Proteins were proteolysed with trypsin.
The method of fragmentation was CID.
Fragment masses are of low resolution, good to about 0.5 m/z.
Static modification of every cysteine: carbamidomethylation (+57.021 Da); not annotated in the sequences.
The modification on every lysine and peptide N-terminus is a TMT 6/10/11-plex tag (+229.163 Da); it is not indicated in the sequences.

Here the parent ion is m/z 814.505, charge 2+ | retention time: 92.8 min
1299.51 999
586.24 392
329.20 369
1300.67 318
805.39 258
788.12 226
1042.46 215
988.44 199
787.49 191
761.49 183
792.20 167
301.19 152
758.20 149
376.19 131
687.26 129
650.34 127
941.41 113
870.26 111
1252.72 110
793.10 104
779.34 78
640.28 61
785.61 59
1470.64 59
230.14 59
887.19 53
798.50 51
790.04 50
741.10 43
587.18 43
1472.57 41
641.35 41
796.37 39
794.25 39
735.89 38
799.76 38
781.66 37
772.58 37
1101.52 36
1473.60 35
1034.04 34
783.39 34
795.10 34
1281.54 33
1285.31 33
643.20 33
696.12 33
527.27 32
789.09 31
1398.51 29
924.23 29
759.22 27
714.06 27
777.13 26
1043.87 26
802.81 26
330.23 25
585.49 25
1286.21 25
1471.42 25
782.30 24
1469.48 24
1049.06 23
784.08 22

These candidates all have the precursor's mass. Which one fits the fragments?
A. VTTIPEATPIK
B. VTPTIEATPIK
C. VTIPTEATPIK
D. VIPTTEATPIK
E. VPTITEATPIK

Answer: E
Matched b and y ions per candidate: 13 for A, 15 for B, 15 for C, 15 for D and 17 for E.

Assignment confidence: 99%
Ions assigned:
a1 301.19
b1 329.20
y1 376.19
b3 527.27
y3 586.24
y3 isotope 587.18
b4 640.28
y10^2 650.34
y4 687.26
y5 758.20
y5 isotope 759.22
prec-H2O^2 805.39
b6 870.26
b7 941.41
y7 988.44
b8 1042.46
y8 1101.52
b10 1252.72
y10-H2O 1281.54
y10 1299.51
y10 isotope 1300.67